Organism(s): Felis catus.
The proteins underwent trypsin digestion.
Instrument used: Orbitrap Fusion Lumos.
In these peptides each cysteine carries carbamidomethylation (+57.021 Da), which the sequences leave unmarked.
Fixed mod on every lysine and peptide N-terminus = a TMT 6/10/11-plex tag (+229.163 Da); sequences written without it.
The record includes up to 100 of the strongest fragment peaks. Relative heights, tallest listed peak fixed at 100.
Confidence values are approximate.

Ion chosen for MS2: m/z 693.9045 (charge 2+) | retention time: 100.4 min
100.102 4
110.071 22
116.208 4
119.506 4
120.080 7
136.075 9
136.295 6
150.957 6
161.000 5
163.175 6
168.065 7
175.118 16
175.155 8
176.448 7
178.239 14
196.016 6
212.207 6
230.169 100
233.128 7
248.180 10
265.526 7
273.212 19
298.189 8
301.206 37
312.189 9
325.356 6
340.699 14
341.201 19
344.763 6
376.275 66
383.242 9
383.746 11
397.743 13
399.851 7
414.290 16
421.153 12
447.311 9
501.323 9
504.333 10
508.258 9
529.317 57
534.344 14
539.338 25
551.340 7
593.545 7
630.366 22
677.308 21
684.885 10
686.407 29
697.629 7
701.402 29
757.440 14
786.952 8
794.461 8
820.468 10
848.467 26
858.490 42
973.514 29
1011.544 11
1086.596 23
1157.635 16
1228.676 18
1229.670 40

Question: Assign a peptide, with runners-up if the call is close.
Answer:
- ALDTAFYK | 0.99

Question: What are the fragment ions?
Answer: whole tag (230.169); y1 (376.275); b3 (529.317); y5 (858.490); b1 (301.206); b5 (701.402); y6 (973.514); y3 (686.407); b6 (848.467); y2 (539.338); y7 (1086.596); b4 (630.366); a1 (273.212); b2 (414.290); y4 (757.440); a3 (501.323); immonium Y (136.075); immonium F (120.080)

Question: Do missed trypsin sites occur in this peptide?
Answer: Count: 0.

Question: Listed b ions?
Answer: b1, b2, b3, b4, b5 and b6.

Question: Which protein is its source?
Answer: TROVE domain-containing protein (RO60, A0ABI7Y3N1), residues 361 to 368.